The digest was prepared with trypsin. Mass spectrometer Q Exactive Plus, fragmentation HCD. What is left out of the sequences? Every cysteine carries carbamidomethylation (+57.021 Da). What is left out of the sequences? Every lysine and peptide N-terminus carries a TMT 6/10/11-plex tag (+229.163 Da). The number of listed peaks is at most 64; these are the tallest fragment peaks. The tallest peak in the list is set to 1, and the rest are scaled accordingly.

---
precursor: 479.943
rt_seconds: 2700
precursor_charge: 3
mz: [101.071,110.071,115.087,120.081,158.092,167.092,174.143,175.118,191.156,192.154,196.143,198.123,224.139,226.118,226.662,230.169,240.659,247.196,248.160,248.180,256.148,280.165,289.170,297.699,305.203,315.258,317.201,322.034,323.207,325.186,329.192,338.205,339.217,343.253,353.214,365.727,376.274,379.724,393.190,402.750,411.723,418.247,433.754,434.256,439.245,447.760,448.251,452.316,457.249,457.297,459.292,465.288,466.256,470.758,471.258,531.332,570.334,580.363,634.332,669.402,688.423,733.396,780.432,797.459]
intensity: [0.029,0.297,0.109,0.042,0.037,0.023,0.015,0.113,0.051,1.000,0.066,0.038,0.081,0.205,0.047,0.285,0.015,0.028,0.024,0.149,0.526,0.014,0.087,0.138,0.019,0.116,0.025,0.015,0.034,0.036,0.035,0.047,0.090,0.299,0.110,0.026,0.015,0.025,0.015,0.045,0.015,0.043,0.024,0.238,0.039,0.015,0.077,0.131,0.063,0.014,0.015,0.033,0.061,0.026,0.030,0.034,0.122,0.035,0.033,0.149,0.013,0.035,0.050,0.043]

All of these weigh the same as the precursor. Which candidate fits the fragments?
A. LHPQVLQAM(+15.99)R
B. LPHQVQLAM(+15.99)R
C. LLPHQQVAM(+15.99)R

Choice A (LHPQVLQAM(+15.99)R). Matched b and y ions by option: 9 for A, 7 for B and 3 for C.

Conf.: almost certain
Fragment matches:
b1	343.253
immonium H	110.071
cleaved tag	230.169
y6-CH4SO	669.402
a2	452.316
y5-CH4SO	570.334
a1	315.258
y1	175.118
b4^2	353.214
y4-CH4SO	457.249
b5^2	402.750
y7-CH4SO	797.459
y1-NH3	158.092
int(PQV)	325.186
y6	733.396
y3-CH4SO	329.192
y5	634.332
immonium Q	101.071
b6^2	459.292
b2^2	240.659
y3	393.190